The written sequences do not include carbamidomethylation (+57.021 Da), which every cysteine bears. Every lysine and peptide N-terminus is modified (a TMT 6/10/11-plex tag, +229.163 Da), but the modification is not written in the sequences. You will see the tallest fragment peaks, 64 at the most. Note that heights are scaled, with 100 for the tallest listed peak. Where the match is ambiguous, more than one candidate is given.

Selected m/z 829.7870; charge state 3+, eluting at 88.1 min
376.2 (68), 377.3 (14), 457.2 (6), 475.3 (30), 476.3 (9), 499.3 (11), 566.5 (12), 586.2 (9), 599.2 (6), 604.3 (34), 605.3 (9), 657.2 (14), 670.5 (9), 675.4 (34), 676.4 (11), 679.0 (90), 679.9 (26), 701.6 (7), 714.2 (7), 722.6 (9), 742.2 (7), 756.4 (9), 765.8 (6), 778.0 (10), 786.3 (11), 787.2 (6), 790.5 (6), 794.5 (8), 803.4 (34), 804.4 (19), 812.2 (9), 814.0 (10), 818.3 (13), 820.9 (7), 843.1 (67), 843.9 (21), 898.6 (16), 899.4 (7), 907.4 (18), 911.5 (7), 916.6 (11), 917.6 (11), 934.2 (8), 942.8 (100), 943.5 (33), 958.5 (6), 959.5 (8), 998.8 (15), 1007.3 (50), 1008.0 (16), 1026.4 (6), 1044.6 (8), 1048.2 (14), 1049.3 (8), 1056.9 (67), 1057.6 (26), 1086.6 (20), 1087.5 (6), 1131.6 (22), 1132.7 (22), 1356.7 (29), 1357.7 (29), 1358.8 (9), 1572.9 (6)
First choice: AVVNEDTQGNVSQLQAEVK 99%
Mods: only the fixed ones
Chemical formula: C100[13C]8H181N27[15N]2O37
Precursor mass error: +0.4 ppm
Matched intensity: 69%
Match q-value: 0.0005
Protein match: Kinesin-like protein KIF15 (KIF15, Q9NS87)
Protein's organism: Homo sapiens
Measured neutral mass: 2486.339 Da
Order not fixed by the main ion series: A1-V3, N4-T7, G9-V11
Identified fragments:
376.2 y1
377.3 y1 isotope
457.2 y2-H2O
475.3 y2
476.3 y2 isotope
499.3 b3
566.5 y8++
604.3 y3
605.3 y3 isotope
675.4 y4
676.4 y4 isotope
679.0 b11++
701.6 y11++
722.6 b12++
756.4 y12-H2O++
786.3 b13++ or y5-NH3
803.4 y5
804.4 y5 isotope
843.1 b14++
907.4 b15++
916.6 y6
942.8 b16++
958.5 b7
1007.3 b17++
1044.6 y7
1056.9 b18++
1086.6 b8
1087.5 b8 isotope
1131.6 y8
1356.7 b11
1357.7 b11 isotope

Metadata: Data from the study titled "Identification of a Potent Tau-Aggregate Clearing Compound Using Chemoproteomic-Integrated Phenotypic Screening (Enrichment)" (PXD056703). The analysed material came from Homo sapiens. Sample details: strain: SH-SY5Y; material: cell lysate; extract: streptavidin enrichment of probe-labelled proteins. The sample was digested using trypsin. These are CID spectra acquired on Orbitrap Fusion Lumos. Fragment m/z values are accurate only to about 0.5.